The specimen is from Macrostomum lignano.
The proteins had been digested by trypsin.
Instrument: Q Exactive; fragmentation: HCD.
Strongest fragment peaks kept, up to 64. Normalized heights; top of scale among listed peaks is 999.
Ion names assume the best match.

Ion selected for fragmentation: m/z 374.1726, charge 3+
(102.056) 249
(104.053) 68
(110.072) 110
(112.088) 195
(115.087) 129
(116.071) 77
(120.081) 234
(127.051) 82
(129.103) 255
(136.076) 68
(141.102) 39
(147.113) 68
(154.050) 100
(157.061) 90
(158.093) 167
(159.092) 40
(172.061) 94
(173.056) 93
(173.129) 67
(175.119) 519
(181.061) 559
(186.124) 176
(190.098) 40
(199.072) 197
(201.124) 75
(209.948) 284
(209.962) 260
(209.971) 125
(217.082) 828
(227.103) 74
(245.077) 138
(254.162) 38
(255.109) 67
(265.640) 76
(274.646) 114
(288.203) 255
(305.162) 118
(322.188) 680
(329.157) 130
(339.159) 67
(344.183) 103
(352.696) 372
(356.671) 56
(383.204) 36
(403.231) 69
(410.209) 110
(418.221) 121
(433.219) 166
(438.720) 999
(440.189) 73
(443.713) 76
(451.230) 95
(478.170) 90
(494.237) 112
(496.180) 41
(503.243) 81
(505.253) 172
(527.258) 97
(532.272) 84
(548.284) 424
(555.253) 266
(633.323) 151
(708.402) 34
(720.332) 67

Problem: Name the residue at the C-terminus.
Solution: Arginine, R.

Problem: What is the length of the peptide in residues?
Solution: 9 residues.

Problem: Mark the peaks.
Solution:
m/z 175.119: y1 +R
m/z 322.188: y2 +F
m/z 451.230: y3 +E
m/z 548.284: y4 +P
m/z 274.646: y4^2+
m/z 352.696: y5^2+ +R
m/z 410.209: y6^2+ +D
m/z 438.720: y7^2+ +G
m/z 503.243: y8^2+ +E
m/z 245.077: b2 +DE
m/z 158.093: y1-NH3
m/z 305.162: y2-NH3
m/z 433.219: y3-H2O
m/z 265.640: y4-H2O^2+
m/z 344.183: y5-NH3^2+
m/z 494.237: y8-H2O^2+
m/z 217.082: a2
m/z 173.056: int GD
m/z 227.103: int PE
m/z 254.162: int RP
m/z 329.157: int GDR
m/z 383.204: int RPE
m/z 102.056: imm E
m/z 112.088: imm R-NH3
m/z 120.081: imm F

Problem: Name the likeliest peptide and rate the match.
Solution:
1) DEGDRPEFR, confident, 99%

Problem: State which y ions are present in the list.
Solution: y1, y2, y3, y4, y5, y6, y7 and y8.

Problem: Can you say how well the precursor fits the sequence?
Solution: The calculated m/z is 374.1721, so the error is +1.3 ppm.